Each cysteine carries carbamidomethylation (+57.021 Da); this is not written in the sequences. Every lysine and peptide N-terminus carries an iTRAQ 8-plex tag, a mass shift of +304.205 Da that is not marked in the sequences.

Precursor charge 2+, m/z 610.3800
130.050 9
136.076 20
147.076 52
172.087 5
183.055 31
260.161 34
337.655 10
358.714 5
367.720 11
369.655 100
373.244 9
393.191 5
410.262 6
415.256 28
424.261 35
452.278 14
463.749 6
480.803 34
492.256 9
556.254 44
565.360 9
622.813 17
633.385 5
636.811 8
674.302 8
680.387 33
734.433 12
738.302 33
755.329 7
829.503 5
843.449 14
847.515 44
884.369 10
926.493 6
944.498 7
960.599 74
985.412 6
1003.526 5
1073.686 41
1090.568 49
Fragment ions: y1-NH3 (130.050); y1 (147.076); y2 (260.161); y3 (373.244); b3 (633.385); b4 (734.433); b5-H2O (829.503); b5 (847.515); b6 (960.599); b7 (1073.686)
Best candidate: SIQTILLQ
Reliability: confident
Alternative assignments: none found
Modified residues: only the fixed ones; Formula: C48[13C]7H98N13[15N]O16; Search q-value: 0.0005; Precursor neutral mass: 1218.745 Da; Order not fixed by the main ion series: S1-Q3

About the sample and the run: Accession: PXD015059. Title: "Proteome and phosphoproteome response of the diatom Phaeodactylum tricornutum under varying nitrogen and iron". This one is from Phaeodactylum tricornutum. Sample details: material: cells. The proteins underwent trypsin digestion. Spectrometer: LTQ Orbitrap Velos.